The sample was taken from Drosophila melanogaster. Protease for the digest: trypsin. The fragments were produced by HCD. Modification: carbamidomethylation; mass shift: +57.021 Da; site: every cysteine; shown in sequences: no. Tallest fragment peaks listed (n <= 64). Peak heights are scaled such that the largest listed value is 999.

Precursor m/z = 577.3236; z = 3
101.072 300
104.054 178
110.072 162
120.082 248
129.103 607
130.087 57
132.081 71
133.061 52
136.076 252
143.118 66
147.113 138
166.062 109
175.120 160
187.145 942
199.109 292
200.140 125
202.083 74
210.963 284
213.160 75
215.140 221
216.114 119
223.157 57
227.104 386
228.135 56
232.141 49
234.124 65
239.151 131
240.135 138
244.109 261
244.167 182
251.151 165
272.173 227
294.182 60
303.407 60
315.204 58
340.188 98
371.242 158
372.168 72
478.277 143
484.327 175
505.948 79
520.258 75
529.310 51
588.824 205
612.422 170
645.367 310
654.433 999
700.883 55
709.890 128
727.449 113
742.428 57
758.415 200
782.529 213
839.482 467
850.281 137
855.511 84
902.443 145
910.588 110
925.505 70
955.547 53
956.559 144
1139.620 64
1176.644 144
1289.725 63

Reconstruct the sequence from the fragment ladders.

The precursor appears at m/z 577.3236 with charge 3+; its neutral mass is 1728.949 Da.

From a start of water plus a proton (19.018), the y ions read from the C-terminal end:
y1 175.120: +156.102 = R
y2 272.173: +97.053 = P
y3 371.242: +99.069 = V
y4 484.327: +113.085 = L/I
y5 612.422: +128.095 = K
y6 727.449: +115.027 = D
y7 855.511: +128.062 = Q
y8 956.559: +101.048 = T
y10 1176.644: +220.085 = tentatively G + Y, order unknown
y11 1289.725: +113.081 = L/I
The last y ion falls 440.23 short of MH+, which corresponds to an unassigned stretch

Sequence with mass gaps: <gap 440.23>L<gap 220.085>TQDKLVPR. Mass does not tell L from I, so L stands for either.

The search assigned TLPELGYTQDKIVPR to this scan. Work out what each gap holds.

TLPE weighs 440.227, for the gap of 440.23.
GY weighs 220.085, for the gap of 220.085.
The whole peptide comes to 1728.941 Da, against 1728.949 measured.

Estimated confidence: confident
Annotation: {"imm. Q": 101.07, "imm. Y": 136.08, "y1": 175.12, "a2": 187.15, "b2": 215.14, "y2": 272.17, "b3-18": 294.18, "internal LPE": 340.19, "y3": 371.24, "y4": 484.33, "y13(3+)": 505.95, "y10(2+)": 588.82, "y5": 612.42, "y11(2+)": 645.37, "y12-18(2+)": 700.88, "y12(2+)": 709.89, "y6": 727.45, "y13(2+)": 758.42, "y7": 855.51, "y8": 956.56, "y10": 1176.64, "y11": 1289.73}